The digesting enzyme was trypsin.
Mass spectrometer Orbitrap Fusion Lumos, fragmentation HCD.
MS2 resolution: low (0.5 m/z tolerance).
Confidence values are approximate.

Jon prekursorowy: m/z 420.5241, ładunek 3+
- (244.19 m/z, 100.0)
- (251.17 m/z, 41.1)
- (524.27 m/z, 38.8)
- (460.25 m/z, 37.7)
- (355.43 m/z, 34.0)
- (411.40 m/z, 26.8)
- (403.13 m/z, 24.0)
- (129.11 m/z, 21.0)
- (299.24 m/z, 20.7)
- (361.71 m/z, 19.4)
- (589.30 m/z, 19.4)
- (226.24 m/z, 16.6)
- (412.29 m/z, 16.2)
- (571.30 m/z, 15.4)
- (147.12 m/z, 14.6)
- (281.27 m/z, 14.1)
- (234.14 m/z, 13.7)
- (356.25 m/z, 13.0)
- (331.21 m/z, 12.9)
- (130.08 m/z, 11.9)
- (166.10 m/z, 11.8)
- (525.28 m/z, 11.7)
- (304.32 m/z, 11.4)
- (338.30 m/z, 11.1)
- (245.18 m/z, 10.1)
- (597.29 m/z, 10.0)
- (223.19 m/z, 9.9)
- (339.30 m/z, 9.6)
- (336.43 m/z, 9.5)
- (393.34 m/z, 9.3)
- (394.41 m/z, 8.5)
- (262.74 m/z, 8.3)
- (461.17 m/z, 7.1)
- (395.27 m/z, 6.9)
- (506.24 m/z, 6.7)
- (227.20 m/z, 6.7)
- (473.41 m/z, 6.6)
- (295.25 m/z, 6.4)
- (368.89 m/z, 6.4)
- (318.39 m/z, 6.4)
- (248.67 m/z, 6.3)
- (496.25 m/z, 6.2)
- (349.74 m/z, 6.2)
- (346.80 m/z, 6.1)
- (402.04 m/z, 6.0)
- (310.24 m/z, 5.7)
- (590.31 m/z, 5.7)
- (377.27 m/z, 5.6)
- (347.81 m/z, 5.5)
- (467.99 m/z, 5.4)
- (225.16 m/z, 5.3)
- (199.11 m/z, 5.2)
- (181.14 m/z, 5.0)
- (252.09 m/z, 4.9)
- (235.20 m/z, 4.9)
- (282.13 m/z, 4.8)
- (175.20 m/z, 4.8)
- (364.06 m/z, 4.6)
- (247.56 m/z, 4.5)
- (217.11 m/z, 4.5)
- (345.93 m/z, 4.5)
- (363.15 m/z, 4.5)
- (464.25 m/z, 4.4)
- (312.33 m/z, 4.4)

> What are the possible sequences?
LHSGEM(ox)ESEPK
Assignment confidence: confident, 99%
Other contenders: -

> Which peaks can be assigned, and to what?
ion	m/z
y1-H2O	129.11
y1	147.12
a2	223.19
y2	244.19
b2	251.17
b5^2+	262.74
y5^2+	295.25
a3	310.24
b6^2+	336.43
b3	338.30
y4	460.25
y4 isotope	461.17
b5-H2O	506.24
b5	524.27
b5 isotope	525.28
y5-H2O	571.30
y5	589.30
y5 isotope	590.31